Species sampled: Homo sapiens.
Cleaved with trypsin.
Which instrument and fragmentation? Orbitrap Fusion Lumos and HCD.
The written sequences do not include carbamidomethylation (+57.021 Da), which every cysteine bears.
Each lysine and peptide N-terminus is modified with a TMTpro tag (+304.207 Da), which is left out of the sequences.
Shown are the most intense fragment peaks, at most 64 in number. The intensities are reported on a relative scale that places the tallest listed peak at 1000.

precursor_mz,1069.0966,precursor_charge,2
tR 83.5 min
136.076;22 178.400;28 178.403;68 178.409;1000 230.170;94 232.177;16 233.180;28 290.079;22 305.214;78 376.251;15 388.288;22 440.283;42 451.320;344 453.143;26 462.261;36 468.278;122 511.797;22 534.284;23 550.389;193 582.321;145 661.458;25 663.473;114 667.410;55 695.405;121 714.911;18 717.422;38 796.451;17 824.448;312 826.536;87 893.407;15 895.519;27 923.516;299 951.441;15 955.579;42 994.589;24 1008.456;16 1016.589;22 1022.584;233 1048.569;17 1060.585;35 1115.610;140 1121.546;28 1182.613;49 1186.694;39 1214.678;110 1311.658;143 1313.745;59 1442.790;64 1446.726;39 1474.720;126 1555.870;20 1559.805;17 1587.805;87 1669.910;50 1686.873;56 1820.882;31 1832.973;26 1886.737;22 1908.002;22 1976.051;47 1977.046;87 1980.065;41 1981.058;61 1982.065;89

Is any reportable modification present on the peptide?
None.

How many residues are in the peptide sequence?
The peptide has 12 residues.

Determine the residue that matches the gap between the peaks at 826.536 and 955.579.
The match is glutamate (E): gap 129.043, residue mass 129.043.

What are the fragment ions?
136.08: imm Y
290.08: int CE
305.21: tag ion
440.28: a1
451.32: y1
453.14: int CEY
468.28: b1
550.39: y2
582.32: b2
663.47: y3
667.41: a3
695.41: b3
796.45: a4
824.45: b4
826.54: y4
895.52: a5
923.52: b5
955.58: y5
994.59: a6
1022.58: b6
1060.59: prec-NH3²⁺
1115.61: y6
1182.61: b7
1214.68: y7
1311.66: b8
1313.75: y8
1442.79: y9
1446.73: a9
1474.72: b9
1555.87: y10
1559.81: a10
1587.81: b10
1669.91: y11
1686.87: b11

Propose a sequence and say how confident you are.
YNIEVVCEYIVK
Probability correct: 99%